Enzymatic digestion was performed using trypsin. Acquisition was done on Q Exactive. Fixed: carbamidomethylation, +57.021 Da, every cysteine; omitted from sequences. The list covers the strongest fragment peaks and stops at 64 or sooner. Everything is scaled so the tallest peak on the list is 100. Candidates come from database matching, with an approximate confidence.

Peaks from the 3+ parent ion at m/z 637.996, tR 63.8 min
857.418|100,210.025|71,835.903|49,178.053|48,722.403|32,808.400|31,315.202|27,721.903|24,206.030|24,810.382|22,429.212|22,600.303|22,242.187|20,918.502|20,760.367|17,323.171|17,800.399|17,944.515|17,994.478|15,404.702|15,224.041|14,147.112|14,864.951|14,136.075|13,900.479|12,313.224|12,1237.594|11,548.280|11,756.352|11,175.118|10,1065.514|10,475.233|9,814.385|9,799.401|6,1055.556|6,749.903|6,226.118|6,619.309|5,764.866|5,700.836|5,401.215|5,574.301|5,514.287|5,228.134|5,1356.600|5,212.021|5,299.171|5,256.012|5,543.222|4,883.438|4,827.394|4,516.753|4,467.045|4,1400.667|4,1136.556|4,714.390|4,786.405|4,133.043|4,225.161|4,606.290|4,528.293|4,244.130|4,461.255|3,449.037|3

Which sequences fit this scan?
LKAAQYTAAHPGEVCPAK, probability 0.99

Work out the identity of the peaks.
133.043 [imm. C(cam)]; 136.075 [imm. Y]; 147.112 [y1]; 225.161 [b2-NH3]; 226.118 [int. TAA-H2O]; 242.187 [b2]; 244.130 [int. TAA]; 313.224 [b3]; 315.202 [y3]; 429.212 [y8²⁺]; 475.233 [y4]; 528.293 [b10²⁺]; 543.222 [int. PGEVC]; 574.301 [y5]; 600.303 [y17³⁺]; 619.309 [y12²⁺]; 700.836 [y13²⁺]; 756.352 [y14-NH3²⁺]; 760.367 [y7]; 764.866 [y14²⁺]; 799.401 [b15²⁺]; 827.394 [y16-NH3²⁺]; 835.903 [y16²⁺]; 857.418 [y8]; 883.438 [b17²⁺]; 918.502 [b9]; 994.478 [y9]; 1055.556 [b10]; 1065.514 [y10]; 1136.556 [y11]; 1237.594 [y12]; 1400.667 [y13]